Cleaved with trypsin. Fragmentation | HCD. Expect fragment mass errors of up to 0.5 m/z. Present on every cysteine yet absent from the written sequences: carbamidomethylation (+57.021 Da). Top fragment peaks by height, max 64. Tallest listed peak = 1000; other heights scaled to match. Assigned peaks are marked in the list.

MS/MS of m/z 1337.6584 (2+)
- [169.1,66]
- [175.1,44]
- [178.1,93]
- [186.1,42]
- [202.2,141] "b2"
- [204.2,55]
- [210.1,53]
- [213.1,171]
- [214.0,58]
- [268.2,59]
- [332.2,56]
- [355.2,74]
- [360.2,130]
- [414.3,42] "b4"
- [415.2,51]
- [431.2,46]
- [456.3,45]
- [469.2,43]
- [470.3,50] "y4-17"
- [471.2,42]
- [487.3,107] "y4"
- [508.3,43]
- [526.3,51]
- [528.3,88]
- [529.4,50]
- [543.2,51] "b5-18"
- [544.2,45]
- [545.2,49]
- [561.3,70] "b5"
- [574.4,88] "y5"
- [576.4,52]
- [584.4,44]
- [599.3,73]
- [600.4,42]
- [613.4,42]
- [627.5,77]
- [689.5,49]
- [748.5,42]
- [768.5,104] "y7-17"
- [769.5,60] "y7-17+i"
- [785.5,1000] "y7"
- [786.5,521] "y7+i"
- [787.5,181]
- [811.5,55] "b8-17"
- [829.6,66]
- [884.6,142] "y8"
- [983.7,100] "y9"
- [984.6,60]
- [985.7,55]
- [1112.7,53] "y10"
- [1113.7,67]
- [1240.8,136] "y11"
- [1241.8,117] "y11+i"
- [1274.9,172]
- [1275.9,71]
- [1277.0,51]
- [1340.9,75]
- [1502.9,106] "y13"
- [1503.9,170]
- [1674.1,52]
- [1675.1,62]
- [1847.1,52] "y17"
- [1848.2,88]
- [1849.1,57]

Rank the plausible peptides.
* SNPDFPAVSSGIYVQEVVPNSPSQR (99%)